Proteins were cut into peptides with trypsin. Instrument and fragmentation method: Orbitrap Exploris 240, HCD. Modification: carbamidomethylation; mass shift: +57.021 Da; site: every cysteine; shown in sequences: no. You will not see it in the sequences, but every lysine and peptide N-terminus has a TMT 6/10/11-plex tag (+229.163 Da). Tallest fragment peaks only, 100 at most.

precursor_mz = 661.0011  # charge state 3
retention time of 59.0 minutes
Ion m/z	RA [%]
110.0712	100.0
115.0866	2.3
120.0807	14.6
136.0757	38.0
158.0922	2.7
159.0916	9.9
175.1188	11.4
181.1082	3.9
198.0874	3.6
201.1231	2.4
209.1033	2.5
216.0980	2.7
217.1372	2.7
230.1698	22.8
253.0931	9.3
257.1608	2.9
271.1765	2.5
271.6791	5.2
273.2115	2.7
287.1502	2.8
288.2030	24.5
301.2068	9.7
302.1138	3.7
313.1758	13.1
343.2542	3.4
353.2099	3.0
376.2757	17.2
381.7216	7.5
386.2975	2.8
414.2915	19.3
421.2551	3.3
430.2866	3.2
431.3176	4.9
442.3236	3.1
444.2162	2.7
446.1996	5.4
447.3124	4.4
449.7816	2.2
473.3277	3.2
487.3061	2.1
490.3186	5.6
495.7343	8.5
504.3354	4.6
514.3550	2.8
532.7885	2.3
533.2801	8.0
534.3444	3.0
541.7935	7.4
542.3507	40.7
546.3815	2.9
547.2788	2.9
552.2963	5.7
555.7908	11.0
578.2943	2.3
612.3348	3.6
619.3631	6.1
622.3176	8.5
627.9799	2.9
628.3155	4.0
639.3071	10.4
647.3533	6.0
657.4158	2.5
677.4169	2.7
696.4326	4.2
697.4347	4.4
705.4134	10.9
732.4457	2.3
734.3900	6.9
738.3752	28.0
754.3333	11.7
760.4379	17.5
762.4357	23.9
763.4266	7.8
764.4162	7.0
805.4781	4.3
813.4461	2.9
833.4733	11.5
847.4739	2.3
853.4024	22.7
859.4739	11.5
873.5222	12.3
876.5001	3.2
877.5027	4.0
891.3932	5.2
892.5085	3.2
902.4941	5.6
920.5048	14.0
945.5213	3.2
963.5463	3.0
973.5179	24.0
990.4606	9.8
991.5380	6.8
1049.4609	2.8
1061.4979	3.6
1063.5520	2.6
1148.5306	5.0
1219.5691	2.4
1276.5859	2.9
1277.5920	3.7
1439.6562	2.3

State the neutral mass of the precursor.
Neutral mass = 3 × (m/z − 1.00728) = 1979.981 Da.

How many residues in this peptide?
15 residues in total.

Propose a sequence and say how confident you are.
  AIQYGASAHDWMFRV 99%

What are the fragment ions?
421.26 [y3] | 552.30 [y4] | 738.38 [y5] | 853.40 [y6] | 990.46 [y7] | 495.73 [y7(2+)] | 1061.50 [y8] | 1148.53 [y9] | 1219.57 [y10] | 1276.59 [y11] | 1439.66 [y12] | 301.21 [b1] | 414.29 [b2] | 542.35 [b3] | 705.41 [b4] | 762.44 [b5] | 833.47 [b6] | 920.50 [b7] | 991.54 [b8] | 622.32 [b10(2+)] | 257.16 [y2-NH3] | 902.49 [b7-H2O] | 273.21 [a1] | 386.30 [a2] | 514.36 [a3] | 677.42 [a4] | 805.48 [a6] | 892.51 [a7] | 963.55 [a8] | 181.11 [int. AH-CO] | 198.09 [int. GAS-H2O] | 209.10 [int. AH] | 216.10 [int. GAS] | 253.09 [int. HD] | 302.11 [int. DW] | 110.07 [Imm-H] | 120.08 [Imm-F] | 136.08 [Imm-Y] | 159.09 [Imm-W] | 230.17 [cleaved tag] | 1277.59 [y11 13C]

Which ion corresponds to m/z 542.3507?
m/z 542.3507 is labelled b3, which refers to the first 3 residues (AIQ), charge 1+.